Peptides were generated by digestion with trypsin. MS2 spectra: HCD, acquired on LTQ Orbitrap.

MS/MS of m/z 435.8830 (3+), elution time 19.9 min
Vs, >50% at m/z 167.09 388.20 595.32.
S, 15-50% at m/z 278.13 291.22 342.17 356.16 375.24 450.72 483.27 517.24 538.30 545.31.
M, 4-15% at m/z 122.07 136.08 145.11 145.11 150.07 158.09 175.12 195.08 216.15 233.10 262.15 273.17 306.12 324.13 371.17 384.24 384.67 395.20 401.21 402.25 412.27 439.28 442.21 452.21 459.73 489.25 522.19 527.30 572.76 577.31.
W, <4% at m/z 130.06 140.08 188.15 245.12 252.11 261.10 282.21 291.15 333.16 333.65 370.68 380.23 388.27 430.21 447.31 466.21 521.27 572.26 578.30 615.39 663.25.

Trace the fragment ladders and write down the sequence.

For precursor m/z 435.8830 and charge 3+: neutral mass 1304.627 Da.

y series (read from the C-terminus; start 19.018, water plus a proton):
y1 175.12: +156.10 = R
y2 262.15: +87.03 = S
y3 375.24: +113.09 = L/I
y4 538.30: +163.06 = Y
y5 595.32: +57.02 = G
Spacing between the final y ion and MH+: 710.31 = a stretch of undetermined residues

b series, reading in from the N-terminus, initial value a proton (1.007):
b1 273.17: +272.16 = Q with the terminal +144.10
b2 388.20: +115.03 = D
b3 517.24: +129.04 = E

b 517.24 plus y 595.32 differs from the neutral mass plus two protons by 194.08 = H(+57.02)

Sequence matched: [iTRAQ4plex]-QDEH[Carbamidomethyl]GYISR (theoretical mass 1304.623 Da). Telling L from I takes more than these masses.

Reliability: high
Fragment matches: [(136.08, "Y immonium"), (145.11, "cleaved tag"), (158.09, "y(1)-NH3"), (175.12, "y(1)"), (245.12, "y(2)-NH3"), (252.11, "internal H[Carbamidomethyl]G"), (262.15, "y(2)"), (273.17, "b(1)"), (306.12, "internal EH[Carbamidomethyl]-H2O"), (324.13, "internal EH[Carbamidomethyl]"), (356.16, "b(4)^2"), (371.17, "b(2)-NH3"), (375.24, "y(3)"), (384.67, "b(5)^2"), (388.20, "b(2)"), (395.20, "y(6)^2"), (430.21, "parent-NH3^3"), (450.72, "y(7)-H2O^2"), (459.73, "y(7)^2"), (466.21, "b(6)^2"), (489.25, "a(3)"), (517.24, "b(3)"), (538.30, "y(4)"), (577.31, "y(5)-H2O"), (578.30, "y(5)-NH3"), (595.32, "y(5)")]